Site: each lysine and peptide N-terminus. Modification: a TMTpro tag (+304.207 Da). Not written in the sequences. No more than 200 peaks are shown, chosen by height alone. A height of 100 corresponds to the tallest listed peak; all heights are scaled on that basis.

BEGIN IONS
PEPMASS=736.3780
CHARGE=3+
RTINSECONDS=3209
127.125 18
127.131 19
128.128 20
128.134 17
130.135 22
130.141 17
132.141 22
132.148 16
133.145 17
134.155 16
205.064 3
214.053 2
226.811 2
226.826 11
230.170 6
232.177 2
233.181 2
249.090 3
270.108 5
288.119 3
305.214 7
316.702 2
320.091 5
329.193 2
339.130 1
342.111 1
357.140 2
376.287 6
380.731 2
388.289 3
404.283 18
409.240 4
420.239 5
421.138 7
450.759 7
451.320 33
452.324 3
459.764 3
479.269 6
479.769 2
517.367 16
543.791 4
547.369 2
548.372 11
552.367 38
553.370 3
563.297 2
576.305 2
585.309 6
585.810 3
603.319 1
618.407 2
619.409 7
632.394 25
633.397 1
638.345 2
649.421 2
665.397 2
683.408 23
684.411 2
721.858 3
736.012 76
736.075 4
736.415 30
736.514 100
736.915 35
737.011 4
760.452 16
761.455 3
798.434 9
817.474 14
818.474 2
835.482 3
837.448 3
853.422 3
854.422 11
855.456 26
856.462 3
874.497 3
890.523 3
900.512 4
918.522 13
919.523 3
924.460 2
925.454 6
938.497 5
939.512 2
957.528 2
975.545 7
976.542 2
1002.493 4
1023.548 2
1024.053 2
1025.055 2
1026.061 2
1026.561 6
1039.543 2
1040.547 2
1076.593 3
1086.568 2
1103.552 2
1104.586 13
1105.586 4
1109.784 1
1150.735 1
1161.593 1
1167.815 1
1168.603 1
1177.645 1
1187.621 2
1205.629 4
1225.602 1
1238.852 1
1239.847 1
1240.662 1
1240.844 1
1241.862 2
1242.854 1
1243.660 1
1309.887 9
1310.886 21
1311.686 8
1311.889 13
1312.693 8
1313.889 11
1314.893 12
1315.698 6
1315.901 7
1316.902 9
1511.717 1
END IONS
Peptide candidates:
  VIDQGTGETM[+15.9949]GDMTK 0.99
Calculated monoisotopic mass: 2206.1107 Da
Mass error: +0.7 ppm
Matched intensity: 51%
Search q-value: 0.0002
Observed mass: 2206.112 Da
Residues whose order the peaks leave open: none
Matched peaks:
reporter ion: 127.13
reporter ion: 127.13
reporter ion: 128.13
reporter ion: 128.13
reporter ion: 130.14
reporter ion: 130.14
reporter ion: 132.14
reporter ion: 132.15
reporter ion: 133.15
reporter ion: 134.16
M[+15.9949]G internal: 205.06
TM[+15.9949] internal: 249.09
TGE-H2O internal: 270.11
TGE internal: 288.12
tag ion: 305.21
M[+15.9949]GD internal: 320.09
a1: 376.29
b1: 404.28
TM[+15.9949]GD internal: 421.14
y1: 451.32
y1 M+1: 452.32
b2: 517.37
y2: 552.37
y2 M+1: 553.37
b3: 632.39
b3 M+1: 633.40
y3-H2O: 665.40
y3: 683.41
y3 M+1: 684.41
b4: 760.45
b4 M+1: 761.46
y4: 798.43
b5: 817.47
b5 M+1: 818.47
y5-H2O: 837.45
y5: 855.46
y5 M+1: 856.46
a6: 890.52
b6-H2O: 900.51
b6: 918.52
b6 M+1: 919.52
y6-CH4SO: 938.50
b7-H2O: 957.53
b7: 975.55
b7 M+1: 976.54
y6: 1002.49
y7-CH4SO: 1039.54
y7-CH4SO M+1: 1040.55
a8: 1076.59
b8-H2O: 1086.57
b8: 1104.59
b8 M+1: 1105.59
a9: 1177.65
b9-H2O: 1187.62
b9: 1205.63
y9-CH4SO: 1225.60
Further peaks fit a co-eluting peptide: DAFTDAPK/2 at m/z 736.92, with y2 548.37, y3 619.41, b3 638.35, y5 835.48, b5 854.42, b6 925.45

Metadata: The digestion used trypsin. For these measurements the instrument was Orbitrap Fusion Lumos.